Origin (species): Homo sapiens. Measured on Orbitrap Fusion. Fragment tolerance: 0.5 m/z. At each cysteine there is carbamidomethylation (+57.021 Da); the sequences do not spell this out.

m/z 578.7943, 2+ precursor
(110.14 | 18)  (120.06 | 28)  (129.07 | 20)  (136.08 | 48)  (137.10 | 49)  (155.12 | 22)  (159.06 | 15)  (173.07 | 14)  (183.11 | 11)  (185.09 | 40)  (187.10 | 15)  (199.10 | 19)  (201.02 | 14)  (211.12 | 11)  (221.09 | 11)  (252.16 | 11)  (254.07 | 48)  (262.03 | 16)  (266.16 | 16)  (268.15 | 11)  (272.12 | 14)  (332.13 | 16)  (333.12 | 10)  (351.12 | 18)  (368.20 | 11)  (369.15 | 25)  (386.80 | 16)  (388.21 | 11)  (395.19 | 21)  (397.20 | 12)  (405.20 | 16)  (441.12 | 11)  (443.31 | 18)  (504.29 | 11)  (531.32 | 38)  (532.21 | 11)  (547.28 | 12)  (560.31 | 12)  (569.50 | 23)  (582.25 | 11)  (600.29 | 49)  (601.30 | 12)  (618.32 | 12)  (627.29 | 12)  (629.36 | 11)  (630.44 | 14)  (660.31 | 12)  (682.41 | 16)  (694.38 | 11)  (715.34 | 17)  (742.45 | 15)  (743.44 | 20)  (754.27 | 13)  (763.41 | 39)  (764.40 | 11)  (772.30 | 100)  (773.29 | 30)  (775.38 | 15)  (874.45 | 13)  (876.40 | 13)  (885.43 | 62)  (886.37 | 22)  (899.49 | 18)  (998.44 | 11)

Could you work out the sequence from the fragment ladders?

The precursor sits at m/z 578.7943 with charge 2+, so the neutral mass is 1155.574 Da.

y series, C-terminal residue first, counted from water plus a proton (19.018):
y 185.09: +166.07 = a gap of unknown composition
y 332.13: +147.04 = F
y 600.29: +268.16 = tentatively H + M, order unknown
y 715.34: +115.05 = D
y 772.30: +56.96 = G
y 885.43: +113.13 = L/I
y 998.44: +113.01 = L/I
Gap between the last y ion and the whole peptide (MH+): 158.14 = tentatively A + S, or G + T, order unknown

b ions read from the N-terminal end; the starting point is a proton (1.007):
b2 159.06: +158.05 = tentatively A + S, or G + T, order unknown
b3 272.12: +113.06 = L/I

What the steps support is {158.05}LLGD{268.16}F{166.07}; they leave the rest open. Mass does not tell L from I, so L stands for either.

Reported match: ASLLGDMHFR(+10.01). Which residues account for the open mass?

Gap 158.05 -> AS (158.069)
Gap 268.16 -> MH (268.099)
Gap 166.07 -> R(+10.01) (166.109)
Calculated mass 1155.573 Da; observed 1155.574 Da.

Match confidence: confident
What each peak is: 185.09 is y1 +R(+10.01), 332.13 is y2 +F, 600.29 is y4 +MH, 715.34 is y5 +D, 772.30 is y6 +G, 386.80 is y6^2, 885.43 is y7 +L, 443.31 is y7^2, 998.44 is y8 +L, 159.06 is b2 +AS, 272.12 is b3 +L, 582.25 is y4-H2O, 254.07 is b3-H2O, 110.14 is H immonium, 120.06 is F immonium, 601.30 is y4 M+1, 773.29 is y6 M+1, 886.37 is y7 M+1